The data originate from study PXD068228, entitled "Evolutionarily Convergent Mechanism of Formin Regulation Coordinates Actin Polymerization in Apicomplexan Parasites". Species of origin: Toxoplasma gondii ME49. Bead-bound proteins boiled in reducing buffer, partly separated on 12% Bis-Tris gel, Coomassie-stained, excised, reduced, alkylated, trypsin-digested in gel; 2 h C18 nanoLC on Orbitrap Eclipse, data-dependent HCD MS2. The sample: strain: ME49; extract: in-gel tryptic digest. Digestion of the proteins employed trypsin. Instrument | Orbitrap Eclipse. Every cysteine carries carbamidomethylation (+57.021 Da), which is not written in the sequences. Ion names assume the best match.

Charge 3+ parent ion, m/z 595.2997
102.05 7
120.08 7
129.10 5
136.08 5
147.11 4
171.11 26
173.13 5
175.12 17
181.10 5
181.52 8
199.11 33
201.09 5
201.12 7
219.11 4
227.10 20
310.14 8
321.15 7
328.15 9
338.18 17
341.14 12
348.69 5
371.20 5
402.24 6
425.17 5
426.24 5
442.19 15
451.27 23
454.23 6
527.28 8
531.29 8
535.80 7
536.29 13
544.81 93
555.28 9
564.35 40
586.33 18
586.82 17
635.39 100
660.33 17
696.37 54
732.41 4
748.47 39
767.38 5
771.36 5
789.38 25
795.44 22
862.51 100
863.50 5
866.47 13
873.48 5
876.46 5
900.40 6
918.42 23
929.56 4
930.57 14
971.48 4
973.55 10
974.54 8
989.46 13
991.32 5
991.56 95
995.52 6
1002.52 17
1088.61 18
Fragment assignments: y1 (175.12), y3 (402.24), y4 (531.29), y5 (660.33), y6 (789.38), y7 (918.42), y8 (989.46), b3 (371.20), b6 (696.37), b6^2 (348.69), b7 (795.44), b8 (866.47), b9 (995.52), y6-H2O (771.36), y7-H2O (900.40), b2-NH3^2 (120.08), imm E (102.05)
Sequence: VRDPLDVAEEEENLR (99%)
Mods: none; Theoretical neutral mass: 1782.8748 Da; Error: +1.4 ppm; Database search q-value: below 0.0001; Protein match: Thioredoxin domain-containing protein (TGME49_269950, S8EY87); Position in protein: 759-773; Taxon: Toxoplasma gondii; Precursor neutral mass: 1782.877 Da; Residues the ladder does not order: V1-D3, P4-D6, N13-L14
Likely interfering peptide: TPENLALLYR [z=2] - b2 (199.11), b3 (328.15), y2 (338.18), b4 (442.19), y3 (451.27), b5 (555.28), y4 (564.35), y5 (635.39), y6 (748.47), y7 (862.51), y8 (991.56), y9 (1088.61)